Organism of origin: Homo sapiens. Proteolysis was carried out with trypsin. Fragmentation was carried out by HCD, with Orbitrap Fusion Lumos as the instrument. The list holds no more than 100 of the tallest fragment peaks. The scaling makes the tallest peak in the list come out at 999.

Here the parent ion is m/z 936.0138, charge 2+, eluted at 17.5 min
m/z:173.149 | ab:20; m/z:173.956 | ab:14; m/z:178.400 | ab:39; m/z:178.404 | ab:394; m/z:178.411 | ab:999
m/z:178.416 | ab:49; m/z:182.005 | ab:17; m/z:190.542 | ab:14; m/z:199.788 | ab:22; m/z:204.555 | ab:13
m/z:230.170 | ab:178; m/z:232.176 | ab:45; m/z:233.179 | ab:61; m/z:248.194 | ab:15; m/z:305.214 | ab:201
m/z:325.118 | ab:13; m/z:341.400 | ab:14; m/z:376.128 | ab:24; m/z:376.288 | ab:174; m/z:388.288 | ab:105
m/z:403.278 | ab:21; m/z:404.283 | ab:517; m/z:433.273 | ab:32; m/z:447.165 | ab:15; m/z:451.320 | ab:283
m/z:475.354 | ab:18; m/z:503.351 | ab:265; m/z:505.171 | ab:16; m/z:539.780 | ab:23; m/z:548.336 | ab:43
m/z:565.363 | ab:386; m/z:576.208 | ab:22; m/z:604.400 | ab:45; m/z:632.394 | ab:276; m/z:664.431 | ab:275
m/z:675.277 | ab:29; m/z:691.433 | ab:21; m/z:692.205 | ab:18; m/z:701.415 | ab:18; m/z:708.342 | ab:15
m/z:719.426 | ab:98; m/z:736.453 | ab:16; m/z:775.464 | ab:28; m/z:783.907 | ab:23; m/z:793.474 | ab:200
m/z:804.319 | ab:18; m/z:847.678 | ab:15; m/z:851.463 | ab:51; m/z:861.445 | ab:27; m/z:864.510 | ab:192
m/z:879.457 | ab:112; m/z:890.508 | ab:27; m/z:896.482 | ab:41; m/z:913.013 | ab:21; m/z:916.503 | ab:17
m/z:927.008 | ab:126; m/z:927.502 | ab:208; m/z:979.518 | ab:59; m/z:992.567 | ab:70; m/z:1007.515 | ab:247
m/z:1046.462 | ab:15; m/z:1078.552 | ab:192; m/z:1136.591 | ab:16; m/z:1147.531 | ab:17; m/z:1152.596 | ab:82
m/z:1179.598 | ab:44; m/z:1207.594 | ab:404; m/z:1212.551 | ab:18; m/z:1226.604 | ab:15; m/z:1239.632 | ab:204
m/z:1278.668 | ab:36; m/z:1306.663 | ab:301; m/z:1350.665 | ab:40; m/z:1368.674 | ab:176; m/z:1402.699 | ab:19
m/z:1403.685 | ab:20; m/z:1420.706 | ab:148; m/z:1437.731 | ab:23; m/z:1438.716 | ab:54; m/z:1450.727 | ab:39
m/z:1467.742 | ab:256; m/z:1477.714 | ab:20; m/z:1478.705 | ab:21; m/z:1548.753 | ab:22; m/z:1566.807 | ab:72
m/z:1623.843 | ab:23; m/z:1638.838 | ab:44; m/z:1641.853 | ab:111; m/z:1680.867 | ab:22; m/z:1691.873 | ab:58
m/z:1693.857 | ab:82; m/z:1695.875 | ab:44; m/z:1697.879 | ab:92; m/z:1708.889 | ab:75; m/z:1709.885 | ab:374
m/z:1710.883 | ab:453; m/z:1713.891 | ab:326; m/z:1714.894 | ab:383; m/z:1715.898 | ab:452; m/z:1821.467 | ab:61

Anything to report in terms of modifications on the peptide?
Yes, record a TMTpro tag on the N-terminus, carbamidomethylation on C5 and a TMTpro tag on K11.

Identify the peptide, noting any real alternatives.
[TMTpro]-VVESC[Carbamidomethyl]QAEVNK[TMTpro]
Conf.: firm

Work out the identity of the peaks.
{"b1": 404.283, "b8": 1207.594, "y2": 565.363, "b9": 1306.663, "y1": 451.320, "b3": 632.394, "y3": 664.431, "b2": 503.351, "y10": 1467.742, "b6": 1007.515, "p-NH3²⁺": 927.502, "y8": 1239.632, "cleaved tag": 305.214, "y4": 793.474, "y5": 864.510, "b7": 1078.552, "y9": 1368.674, "a1": 376.288, "b10": 1420.706, "p-H2O²⁺": 927.008, "b5": 879.457, "b4": 719.426, "y7": 1152.596, "y6": 992.567, "a6": 979.518, "a5": 851.463, "a3": 604.400, "a8": 1179.598, "y2-NH3": 548.336, "y9-H2O": 1350.665, "y10-NH3": 1450.727, "a9": 1278.668, "y4-H2O": 775.464, "b5-H2O": 861.445, "internal SC[Carbamidomethyl]Q": 376.128, "a4": 691.433, "b10-NH3": 1403.685, "b10-H2O": 1402.699, "a2": 475.354, "b4-H2O": 701.415, "internal ESC[Carbamidomethyl]Q": 505.171, "internal SC[Carbamidomethyl]QA": 447.165}